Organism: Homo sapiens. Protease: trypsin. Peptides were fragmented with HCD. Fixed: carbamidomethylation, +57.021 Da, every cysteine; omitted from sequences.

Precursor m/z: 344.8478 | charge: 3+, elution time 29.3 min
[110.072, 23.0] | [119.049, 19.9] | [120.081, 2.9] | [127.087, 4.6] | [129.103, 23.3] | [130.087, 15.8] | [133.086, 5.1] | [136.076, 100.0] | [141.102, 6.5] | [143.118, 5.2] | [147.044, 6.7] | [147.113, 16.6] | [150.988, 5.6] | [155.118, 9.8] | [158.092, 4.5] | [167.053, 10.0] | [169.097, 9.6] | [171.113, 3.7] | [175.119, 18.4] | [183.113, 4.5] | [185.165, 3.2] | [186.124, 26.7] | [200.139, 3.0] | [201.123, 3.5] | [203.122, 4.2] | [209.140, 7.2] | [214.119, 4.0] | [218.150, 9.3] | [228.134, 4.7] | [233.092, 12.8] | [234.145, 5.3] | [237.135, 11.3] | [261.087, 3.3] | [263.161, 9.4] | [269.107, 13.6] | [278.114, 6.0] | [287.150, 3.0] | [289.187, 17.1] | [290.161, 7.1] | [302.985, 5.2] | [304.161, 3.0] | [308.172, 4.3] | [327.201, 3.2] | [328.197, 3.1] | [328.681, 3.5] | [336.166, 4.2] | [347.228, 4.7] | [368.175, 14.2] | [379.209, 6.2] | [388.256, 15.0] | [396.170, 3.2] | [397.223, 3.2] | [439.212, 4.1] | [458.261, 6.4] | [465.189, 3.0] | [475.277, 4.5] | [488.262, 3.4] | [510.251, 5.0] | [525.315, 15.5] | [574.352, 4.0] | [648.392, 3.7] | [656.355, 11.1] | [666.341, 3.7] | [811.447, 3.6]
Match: YNVMHVAAK
Probability: 0.99
Formula: C46H73N13O12S
Precursor mass error: -0.6 ppm
Share of listed intensity explained: 64%
Bond coverage: 7 of 8
Protein match: Ankyrin repeat and LEM domain-containing protein 2 (ANKLE2, Q86XL3)
Species: Homo sapiens
Fragment annotation:
Imm-H: 110.07
y1-H2O+: 129.10
y1-NH3+: 130.09
Imm-Y: 136.08
int. VA-CO: 143.12
y1+: 147.11
int. VA: 171.11
int. NV-CO: 186.12
y2-H2O+: 200.14
y2-NH3+: 201.12
int. HV-CO: 209.14
int. NV: 214.12
y2+: 218.15
int. HV: 237.14
b2-NH3+: 261.09
y5++: 263.16
int. MH: 269.11
b2+: 278.11
y3+: 289.19
int. HVA: 308.17
y6++: 328.68
int. VMH: 368.18
int. HVAA: 379.21
y4+: 388.26
int. MHVA: 439.21
y5+: 525.32
y6+: 656.36